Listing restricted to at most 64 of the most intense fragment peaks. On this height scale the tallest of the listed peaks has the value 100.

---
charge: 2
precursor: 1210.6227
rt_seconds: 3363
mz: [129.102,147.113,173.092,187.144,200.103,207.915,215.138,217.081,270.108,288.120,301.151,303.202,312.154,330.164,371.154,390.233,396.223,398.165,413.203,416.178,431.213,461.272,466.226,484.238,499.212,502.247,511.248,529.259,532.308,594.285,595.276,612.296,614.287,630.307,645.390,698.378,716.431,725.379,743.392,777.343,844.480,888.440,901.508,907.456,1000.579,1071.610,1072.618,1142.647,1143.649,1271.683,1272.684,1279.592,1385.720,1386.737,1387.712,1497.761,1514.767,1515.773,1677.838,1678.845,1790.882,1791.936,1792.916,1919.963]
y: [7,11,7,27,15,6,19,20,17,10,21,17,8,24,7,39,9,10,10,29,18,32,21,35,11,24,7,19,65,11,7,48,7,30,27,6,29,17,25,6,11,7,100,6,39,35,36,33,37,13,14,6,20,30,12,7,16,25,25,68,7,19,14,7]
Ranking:
1) TIDTAQIYENEAAVGQAIAASGVK (prob. 99%)
Molecular formula: C104H170N28O38 | Calculated mass: 2419.2231 Da | Explained intensity: 78% | Cleavages seen: 21 of 23 | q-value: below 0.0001 | Precursor neutral mass: 2419.231 Da | Residues whose order the peaks leave open: T1-I2, G22-V23
Fragment ions:
147.113: y(1)
303.202: y(3)
390.233: y(4)
461.272: y(5)
532.308: y(6)
645.390: y(7)
716.431: y(8)
844.480: y(9)
901.508: y(10)
1000.579: y(11)
1071.610: y(12)
1142.647: y(13)
1271.683: y(14)
1385.720: y(15)
1514.767: y(16)
1677.838: y(17)
215.138: b(2)
330.164: b(3)
431.213: b(4)
502.247: b(5)
630.307: b(6)
743.392: b(7)
129.102: y(1)-H2O
1497.761: y(16)-NH3
312.154: b(3)-H2O
413.203: b(4)-H2O
484.238: b(5)-H2O
612.296: b(6)-H2O
725.379: b(7)-H2O
888.440: b(8)-H2O
187.144: a(2)
173.092: int(TA)
200.103: int(AQ)
217.081: int(DT)
270.108: int(DTA-H2O)
288.120: int(DTA)
301.151: int(TAQ)
416.178: int(DTAQ)
1072.618: y(12)+i
1143.649: y(13)+i
1272.684: y(14)+i
1515.773: y(16)+i

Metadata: Digestion of the proteins employed trypsin. Fragmentation by HCD; spectra measured on Q Exactive.